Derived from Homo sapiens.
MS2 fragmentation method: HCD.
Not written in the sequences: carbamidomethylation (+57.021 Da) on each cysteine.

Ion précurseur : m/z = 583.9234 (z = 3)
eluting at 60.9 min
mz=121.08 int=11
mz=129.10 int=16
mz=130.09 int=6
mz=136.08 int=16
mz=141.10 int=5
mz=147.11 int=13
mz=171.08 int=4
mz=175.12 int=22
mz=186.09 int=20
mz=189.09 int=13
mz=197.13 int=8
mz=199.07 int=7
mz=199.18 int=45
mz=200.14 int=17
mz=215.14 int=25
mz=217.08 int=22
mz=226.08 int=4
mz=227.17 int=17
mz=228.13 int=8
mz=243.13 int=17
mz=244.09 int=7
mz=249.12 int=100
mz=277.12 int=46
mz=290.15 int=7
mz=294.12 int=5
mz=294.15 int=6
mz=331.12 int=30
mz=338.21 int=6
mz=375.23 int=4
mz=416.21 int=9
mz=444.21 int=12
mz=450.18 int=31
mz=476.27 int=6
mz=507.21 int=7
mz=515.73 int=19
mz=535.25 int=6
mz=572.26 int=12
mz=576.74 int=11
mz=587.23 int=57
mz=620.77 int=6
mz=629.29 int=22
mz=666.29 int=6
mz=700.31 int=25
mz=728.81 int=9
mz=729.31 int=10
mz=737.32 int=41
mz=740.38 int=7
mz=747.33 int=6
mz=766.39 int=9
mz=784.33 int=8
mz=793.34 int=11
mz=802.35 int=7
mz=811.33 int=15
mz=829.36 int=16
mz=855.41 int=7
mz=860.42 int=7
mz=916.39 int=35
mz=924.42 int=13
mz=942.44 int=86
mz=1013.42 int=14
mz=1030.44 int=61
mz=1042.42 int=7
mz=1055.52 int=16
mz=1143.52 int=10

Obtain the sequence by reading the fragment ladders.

The neutral mass of the precursor (m/z 583.9234, 3+) is 1748.748 Da.

Here is the y series, read from the C-terminus and starting from water plus a proton (19.018):
y1 175.12: +156.10 = R
y2 290.15: +115.03 = D
y3 450.18: +160.03 = C(+57.02)
y4 587.23: +137.05 = H
y5 700.31: +113.08 = L/I
y6 829.36: +129.05 = E
y7 916.39: +87.03 = S
y8 1030.44: +114.05 = N
y9 1143.52: +113.08 = L/I
Gap between the last y ion and the whole peptide (MH+): 606.24 = residues left unassigned

Combined: <gap 606.24>LNSELHCDR. These steps give only the mass of each gap. I and L are not distinguished.

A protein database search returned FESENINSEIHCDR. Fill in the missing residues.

FESEN accounts for the 606.24 gap (calc. 606.229).
Calculated mass 1748.742 Da; observed 1748.748 Da.

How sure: high, 99%
Marked peaks:
175.12  y1
200.14  int(NI-CO)
215.14  int(EI-CO)
217.08  y3-NH3(2+)
226.08  int(EN-H2O)
228.13  int(NI)
243.13  int(EI)
244.09  int(EN)
249.12  a2
277.12  b2
290.15  y2
294.12  y4(2+)
331.12  int(SEN)
444.21  int(SENI)
450.18  y3
507.21  y8-NH3(2+)
515.73  y8(2+)
572.26  y9(2+)
587.23  y4
620.77  y10-NH3(2+)
629.29  y10(2+)
700.31  y5
728.81  y12-NH3(2+)
729.31  y12-NH3(2+) isotope
737.32  y12(2+)
829.36  y6
916.39  y7
1013.42  y8-NH3
1030.44  y8
1143.52  y9